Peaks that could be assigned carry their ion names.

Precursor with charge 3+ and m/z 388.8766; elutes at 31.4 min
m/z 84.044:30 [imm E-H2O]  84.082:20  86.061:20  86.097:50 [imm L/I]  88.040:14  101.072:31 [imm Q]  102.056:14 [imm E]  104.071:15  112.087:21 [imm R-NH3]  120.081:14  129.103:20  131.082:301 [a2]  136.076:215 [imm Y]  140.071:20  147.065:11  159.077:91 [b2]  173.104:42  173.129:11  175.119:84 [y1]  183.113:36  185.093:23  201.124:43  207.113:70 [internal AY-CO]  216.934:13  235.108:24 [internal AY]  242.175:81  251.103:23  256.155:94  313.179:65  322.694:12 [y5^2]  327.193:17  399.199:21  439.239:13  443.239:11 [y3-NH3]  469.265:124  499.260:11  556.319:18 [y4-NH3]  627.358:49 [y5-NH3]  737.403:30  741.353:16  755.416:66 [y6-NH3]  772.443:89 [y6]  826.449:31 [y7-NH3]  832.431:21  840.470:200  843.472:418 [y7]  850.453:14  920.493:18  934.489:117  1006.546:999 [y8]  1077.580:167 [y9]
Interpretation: SAYAQAIRER
Estimated probability: 99%
Elemental formula: C49H81N17O16
Theoretical neutral mass: 1163.6047 Da
Explained intensity: 71%
Bonds covered: 6 of 9
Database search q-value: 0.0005
Species: Homo sapiens
Observed mass: 1163.608 Da

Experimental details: The sample is from Homo sapiens. The sample: extract: MHC class I immunoprecipitated peptides. Which protease was used? None; the peptides were measured undigested. Spectra from orbitrap.